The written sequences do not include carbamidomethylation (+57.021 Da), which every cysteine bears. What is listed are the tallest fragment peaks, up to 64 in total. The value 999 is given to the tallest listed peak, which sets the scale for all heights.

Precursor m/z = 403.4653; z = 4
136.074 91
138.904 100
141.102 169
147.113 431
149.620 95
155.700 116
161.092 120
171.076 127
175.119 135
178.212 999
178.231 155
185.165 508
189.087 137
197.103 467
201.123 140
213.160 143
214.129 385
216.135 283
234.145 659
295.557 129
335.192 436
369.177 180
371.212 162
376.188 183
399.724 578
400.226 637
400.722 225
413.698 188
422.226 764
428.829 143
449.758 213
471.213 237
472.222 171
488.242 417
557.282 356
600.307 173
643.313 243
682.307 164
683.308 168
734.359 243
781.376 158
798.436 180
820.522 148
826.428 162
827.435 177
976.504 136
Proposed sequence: LVIGDHK(gg)STSHFR - 0.90
Modified residues: a diglycine remnant of ubiquitin on K7; Elemental formula: C70H111N23O21; Monoisotopic mass: 1609.8325 Da; Error: -0.2 ppm; Explained intensity: 12%; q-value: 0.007; Taxon: Homo sapiens; Neutral mass: 1609.832 Da; Residues whose order the peaks leave open: L1-V2, I3-D5, S8-F12
Fragment ions:
mz,ion
175.119,y1
734.359,y6
976.504,y7
557.282,y8 2+
213.160,b2
185.165,a2

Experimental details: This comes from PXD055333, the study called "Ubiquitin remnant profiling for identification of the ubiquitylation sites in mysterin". The biological material was derived from Homo sapiens. Digest: trypsin. These are HCD spectra acquired on Orbitrap Fusion Lumos.